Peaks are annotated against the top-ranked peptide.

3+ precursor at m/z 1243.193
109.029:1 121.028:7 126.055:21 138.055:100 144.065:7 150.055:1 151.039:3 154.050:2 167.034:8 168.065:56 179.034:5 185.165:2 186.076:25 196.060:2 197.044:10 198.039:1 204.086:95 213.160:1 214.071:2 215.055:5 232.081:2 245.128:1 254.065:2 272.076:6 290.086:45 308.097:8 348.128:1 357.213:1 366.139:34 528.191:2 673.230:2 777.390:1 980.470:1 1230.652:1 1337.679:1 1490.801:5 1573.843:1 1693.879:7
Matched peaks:
| m/z | ion |
|---|---|
| 777.39 | y7 |
| 213.16 | b2 |
| 357.21 | b4 |
| 1230.65 | b12 |
| 185.17 | a2 |
| 138.06 | oxonium HexNAc fragment |
| 144.07 | oxonium HexNAc fragment |
| 168.07 | oxonium HexNAc-2H2O |
| 186.08 | oxonium HexNAc-H2O |
| 204.09 | oxonium HexNAc |
| 290.09 | oxonium NeuGc-H2O |
| 308.10 | oxonium NeuGc |
| 366.14 | oxonium HexHexNAc |
| 528.19 | oxonium Hex2HexNAc |
| 1490.80 | Y0 |
| 1693.88 | Y1 |
| 245.13 | int(PF) |
Peptide call: LVGSPFIGC[Carbamidomethyl]TVVN[Glycan:HexNAc4Hex5NeuGc2]K
Certainty: very likely
Chemical formula: C151H247N23O82S; Matched intensity: 82%; Backbone bonds with an ion: 4 of 13

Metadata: The sample under study is from Mus musculus. Citrated plasma diluted, heparin affinity chromatography, 2 M NaCl eluate adsorbed on StrataClean beads, on-bead trypsin digestion, yeast enolase spike; nanoLC C18 2 h gradient, Q Exactive top10 data-dependent acquisition, Top3 label-free quantification. The proteins were cleaved with trypsin. These spectra were measured on Q Exactive.